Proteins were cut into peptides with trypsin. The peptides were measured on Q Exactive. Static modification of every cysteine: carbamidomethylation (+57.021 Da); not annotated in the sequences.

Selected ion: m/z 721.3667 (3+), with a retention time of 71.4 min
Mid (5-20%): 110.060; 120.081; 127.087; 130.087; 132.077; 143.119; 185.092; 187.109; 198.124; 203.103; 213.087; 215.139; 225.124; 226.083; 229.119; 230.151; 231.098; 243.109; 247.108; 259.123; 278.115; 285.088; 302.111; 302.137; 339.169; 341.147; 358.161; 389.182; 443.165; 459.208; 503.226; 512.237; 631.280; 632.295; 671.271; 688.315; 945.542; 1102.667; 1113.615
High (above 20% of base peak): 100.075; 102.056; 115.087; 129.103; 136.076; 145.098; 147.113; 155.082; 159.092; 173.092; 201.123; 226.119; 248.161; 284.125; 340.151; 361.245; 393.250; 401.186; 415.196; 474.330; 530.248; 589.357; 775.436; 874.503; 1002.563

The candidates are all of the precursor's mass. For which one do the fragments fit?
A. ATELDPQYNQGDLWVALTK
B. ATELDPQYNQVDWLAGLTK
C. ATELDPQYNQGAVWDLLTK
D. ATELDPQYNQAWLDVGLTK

C (ATELDPQYNQGAVWDLLTK). Counting the matched b and y ions gives 8 for A, 7 for B, 12 for C and 7 for D.

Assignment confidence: very high, 99%
Fragment matches: 102.056 is imm E; 129.103 is y1-H2O; 130.087 is y1-NH3; 136.076 is imm Y; 145.098 is a2; 147.113 is y1; 155.082 is b2-H2O; 159.092 is imm W; 173.092 is b2; 185.092 is internal-DP-CO; 198.124 is internal-PQ-CO; 201.123 is internal-LD-CO; 203.103 is internal-TE-CO; 213.087 is internal-DP; 215.139 is internal-LT; 226.119 is internal-PQ; 229.119 is internal-LD; 230.151 is y2-H2O; 231.098 is internal-TE; 243.109 is internal-NQ; 248.161 is y2; 278.115 is internal-YN; 284.125 is b3-H2O; 302.137 is b3; 340.151 is internal-ELD-H2O; 341.147 is internal-DPQ; 358.161 is internal-ELD; 361.245 is y3; 389.182 is internal-PQY; 401.186 is internal-VWD; 415.196 is internal-WDL; 459.208 is internal-TELD; 474.330 is y4; 503.226 is internal-PQYN; 512.237 is b5-H2O; 530.248 is b5; 589.357 is y5; 631.280 is internal-PQYNQ; 775.436 is y6; 874.503 is y7; 945.542 is y8; 1002.563 is y9